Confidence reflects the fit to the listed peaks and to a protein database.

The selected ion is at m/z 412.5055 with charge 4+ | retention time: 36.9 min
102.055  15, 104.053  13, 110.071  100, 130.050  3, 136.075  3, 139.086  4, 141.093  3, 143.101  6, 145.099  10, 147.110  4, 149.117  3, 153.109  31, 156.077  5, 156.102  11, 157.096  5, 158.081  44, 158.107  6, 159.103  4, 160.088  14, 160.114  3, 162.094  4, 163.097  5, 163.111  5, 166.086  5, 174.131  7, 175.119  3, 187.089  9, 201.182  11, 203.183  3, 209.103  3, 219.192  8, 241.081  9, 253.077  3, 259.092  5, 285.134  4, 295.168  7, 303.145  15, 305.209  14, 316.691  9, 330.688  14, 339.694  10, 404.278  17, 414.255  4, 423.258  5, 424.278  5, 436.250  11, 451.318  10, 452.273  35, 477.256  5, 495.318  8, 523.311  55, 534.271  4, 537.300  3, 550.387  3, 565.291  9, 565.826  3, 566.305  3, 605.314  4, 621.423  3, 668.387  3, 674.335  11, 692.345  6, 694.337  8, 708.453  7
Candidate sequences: {"(+304.21)-VIDAVHSAVK(+304.21)": "99%"}
Elemental formula: C60[13C]14H127N19[15N]2O20
Monoisotopic mass: 1645.9977 Da
Mass error: -2.9 ppm
Cleavages seen: 7 of 9
Protein: Putative cytochrome b-c1 complex subunit 2, mitochondrial (C7M84_005801, A0A3R7MMN9)
Residues whose order the peaks leave open: D3-V5
Peak annotations:
* 451.318 = y1 +K(+304.21)
* 550.387 = y2 +V
* 621.423 = y3 +A
* 708.453 = y4 +S
* 423.258 = y5^2 +H
* 565.826 = y8^2 +DAV
* 404.278 = b1 +(+304.21)-V
* 414.255 = y5-H2O^2
* 110.071 = imm(H)

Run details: Sample source (organism): Penaeus vannamei. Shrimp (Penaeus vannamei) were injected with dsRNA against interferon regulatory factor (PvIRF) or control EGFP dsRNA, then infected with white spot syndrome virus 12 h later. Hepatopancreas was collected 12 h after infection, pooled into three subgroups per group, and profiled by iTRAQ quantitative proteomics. Sample details: material: hepatopancreas; treatment: white spot syndrome virus infection; time: 12 h post infection. Enzyme used for proteolysis: trypsin. The experiment used Q Exactive HF as its mass spectrometer.